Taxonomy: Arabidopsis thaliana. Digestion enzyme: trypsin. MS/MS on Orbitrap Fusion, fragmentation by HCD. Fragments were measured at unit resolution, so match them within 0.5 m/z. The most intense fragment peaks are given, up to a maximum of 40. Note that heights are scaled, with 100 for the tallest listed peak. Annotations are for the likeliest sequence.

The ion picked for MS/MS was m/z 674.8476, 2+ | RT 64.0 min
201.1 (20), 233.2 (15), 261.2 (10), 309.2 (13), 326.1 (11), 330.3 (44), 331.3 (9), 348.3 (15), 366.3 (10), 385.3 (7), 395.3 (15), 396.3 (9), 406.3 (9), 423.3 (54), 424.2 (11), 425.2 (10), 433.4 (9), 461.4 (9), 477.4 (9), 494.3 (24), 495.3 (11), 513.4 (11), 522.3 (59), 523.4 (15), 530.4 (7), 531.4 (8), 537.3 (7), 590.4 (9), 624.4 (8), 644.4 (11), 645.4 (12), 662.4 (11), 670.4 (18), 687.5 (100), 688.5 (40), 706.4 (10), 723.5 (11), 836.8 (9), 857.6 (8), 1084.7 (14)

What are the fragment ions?
590.4 y5; 687.5 y6 +P; 201.1 b2 +VT; 348.3 b3 +F; 461.4 b4 +I; 662.4 b6 +SN; 1084.7 b10; 670.4 y6-NH3; 330.3 b3-H2O; 530.4 b5-H2O; 644.4 b6-H2O; 645.4 b6-NH3; 433.4 a4; 688.5 y6 iso1

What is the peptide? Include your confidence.
VTFISNPPNNVF
ID confidence: 0.99

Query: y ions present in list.
y5 and y6.